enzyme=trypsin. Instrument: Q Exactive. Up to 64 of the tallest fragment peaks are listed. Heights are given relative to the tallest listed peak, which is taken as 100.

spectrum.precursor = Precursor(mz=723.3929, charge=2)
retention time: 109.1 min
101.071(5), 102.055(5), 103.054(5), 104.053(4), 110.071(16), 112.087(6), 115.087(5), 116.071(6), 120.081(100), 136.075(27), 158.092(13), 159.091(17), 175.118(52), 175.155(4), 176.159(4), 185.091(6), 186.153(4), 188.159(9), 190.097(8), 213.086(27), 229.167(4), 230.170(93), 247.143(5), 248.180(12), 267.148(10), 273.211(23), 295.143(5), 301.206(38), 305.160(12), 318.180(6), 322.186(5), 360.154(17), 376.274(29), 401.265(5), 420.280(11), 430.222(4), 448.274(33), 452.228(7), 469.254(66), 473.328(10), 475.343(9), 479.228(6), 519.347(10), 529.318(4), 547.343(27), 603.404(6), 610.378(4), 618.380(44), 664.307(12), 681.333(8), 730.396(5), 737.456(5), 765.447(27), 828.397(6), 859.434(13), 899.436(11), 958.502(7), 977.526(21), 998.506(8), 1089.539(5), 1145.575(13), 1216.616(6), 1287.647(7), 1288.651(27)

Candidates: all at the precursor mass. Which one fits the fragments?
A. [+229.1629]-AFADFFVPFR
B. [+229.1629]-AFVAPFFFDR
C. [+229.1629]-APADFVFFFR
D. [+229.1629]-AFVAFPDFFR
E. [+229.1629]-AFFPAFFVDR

Answer: D ([+229.1629]-AFVAFPDFFR).

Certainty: almost certain
Ions assigned: 112.09 [imm R-17], 120.08 [imm F], 158.09 [y1-17], 175.12 [y1], 185.09 [int PD-28], 213.09 [int PD], 230.17 [cleaved tag], 247.14 [int FV], 267.15 [int FF-28], 273.21 [a1], 295.14 [int FF], 301.21 [b1], 305.16 [y2-17], 318.18 [int FVA], 322.19 [y2], 360.15 [int FPD], 420.28 [a2], 448.27 [b2], 452.23 [y3-17], 469.25 [y3], 519.35 [a3], 547.34 [b3], 618.38 [b4], 664.31 [y5-17], 681.33 [y5], 737.46 [a5], 765.45 [b5], 828.40 [y6], 899.44 [y7], 977.53 [b7], 998.51 [y8], 1145.58 [y9]